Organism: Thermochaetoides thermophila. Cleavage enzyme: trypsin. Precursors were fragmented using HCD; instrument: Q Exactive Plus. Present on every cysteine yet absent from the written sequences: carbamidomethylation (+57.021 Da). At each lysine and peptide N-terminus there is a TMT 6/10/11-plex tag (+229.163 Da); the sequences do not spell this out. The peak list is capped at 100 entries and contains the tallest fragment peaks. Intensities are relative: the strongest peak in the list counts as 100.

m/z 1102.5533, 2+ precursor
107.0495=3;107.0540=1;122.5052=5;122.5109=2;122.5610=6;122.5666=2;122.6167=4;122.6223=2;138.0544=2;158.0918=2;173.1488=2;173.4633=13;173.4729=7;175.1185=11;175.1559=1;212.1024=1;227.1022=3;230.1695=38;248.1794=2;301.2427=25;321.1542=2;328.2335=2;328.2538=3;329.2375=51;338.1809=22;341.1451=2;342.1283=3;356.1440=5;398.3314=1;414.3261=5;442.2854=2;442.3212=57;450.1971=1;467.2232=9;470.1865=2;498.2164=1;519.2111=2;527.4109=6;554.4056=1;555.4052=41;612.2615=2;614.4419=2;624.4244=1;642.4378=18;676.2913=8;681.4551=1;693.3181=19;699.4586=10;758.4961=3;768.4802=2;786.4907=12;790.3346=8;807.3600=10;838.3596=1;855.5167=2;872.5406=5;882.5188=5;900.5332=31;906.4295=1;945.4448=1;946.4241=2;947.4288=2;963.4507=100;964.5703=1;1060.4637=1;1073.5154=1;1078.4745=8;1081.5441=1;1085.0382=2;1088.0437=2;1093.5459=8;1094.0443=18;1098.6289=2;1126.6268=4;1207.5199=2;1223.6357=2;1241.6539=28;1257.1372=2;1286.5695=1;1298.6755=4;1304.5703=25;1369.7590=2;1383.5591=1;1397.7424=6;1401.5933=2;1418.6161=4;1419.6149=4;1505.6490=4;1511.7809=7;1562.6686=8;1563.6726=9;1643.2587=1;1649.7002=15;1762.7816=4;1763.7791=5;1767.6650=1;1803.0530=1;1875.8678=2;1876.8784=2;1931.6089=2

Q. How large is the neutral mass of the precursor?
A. 2203.092 Da, where the mass equals 2 times (m/z − 1.00728).

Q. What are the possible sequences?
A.
1. VLISGSNPEDGVNPEEYR: 0.99

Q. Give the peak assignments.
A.
| m/z | ion |
|---|---|
| 175.1185 | y1 |
| 338.1809 | y2 |
| 467.2232 | y3 |
| 693.3181 | y5 |
| 807.3600 | y6 |
| 906.4295 | y7 |
| 963.4507 | y8 |
| 1078.4745 | y9 |
| 1207.5199 | y10 |
| 1304.5703 | y11 |
| 1418.6161 | y12 |
| 1505.6490 | y13 |
| 1562.6686 | y14 |
| 1649.7002 | y15 |
| 1762.7816 | y16 |
| 1875.8678 | y17 |
| 329.2375 | b1 |
| 442.3212 | b2 |
| 555.4052 | b3 |
| 642.4378 | b4 |
| 699.4586 | b5 |
| 786.4907 | b6 |
| 900.5332 | b7 |
| 1126.6268 | b9 |
| 1241.6539 | b10 |
| 1298.6755 | b11 |
| 1397.7424 | b12 |
| 1511.7809 | b13 |
| 158.0918 | y1-NH3 |
| 321.1542 | y2-NH3 |
| 450.1971 | y3-NH3 |
| 676.2913 | y5-NH3 |
| 790.3346 | y6-NH3 |
| 945.4448 | y8-H2O |
| 946.4241 | y8-NH3 |
| 1060.4637 | y9-H2O |
| 1286.5695 | y11-H2O |
| 1401.5933 | y12-NH3 |
| 624.4244 | b4-H2O |
| 768.4802 | b6-H2O |
| 882.5188 | b7-H2O |
| 1223.6357 | b10-H2O |
| 301.2427 | a1 |
| 414.3261 | a2 |
| 527.4109 | a3 |
| 614.4419 | a4 |
| 758.4961 | a6 |
| 872.5406 | a7 |
| 1098.6289 | a9 |
| 1093.5459 | prec-H2O^2 |
| 1094.0443 | prec-NH3^2 |
| 212.1024 | int(NP) |
| 227.1022 | int(PE) |
| 341.1451 | int(NPE) |
| 342.1283 | int(PED) |
| 356.1440 | int(PEE) |
| 470.1865 | int(NPEE) |
| 498.2164 | int(PEDGV) |
| 519.2111 | int(PEEY) |
| 612.2615 | int(PEDGVN) |
| 230.1695 | whole tag |
| 1419.6149 | y12 isotope |
| 1563.6726 | y14 isotope |
| 1763.7791 | y16 isotope |
| 1876.8784 | y17 isotope |

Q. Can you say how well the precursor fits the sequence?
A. The mass error is -1.8 ppm, as the calculated m/z is 1102.5553.

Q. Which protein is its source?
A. Glyoxal oxidase-like protein (CTHT_0053960, G0SBL0, Chaetomium thermophilum), residues 962 to 979.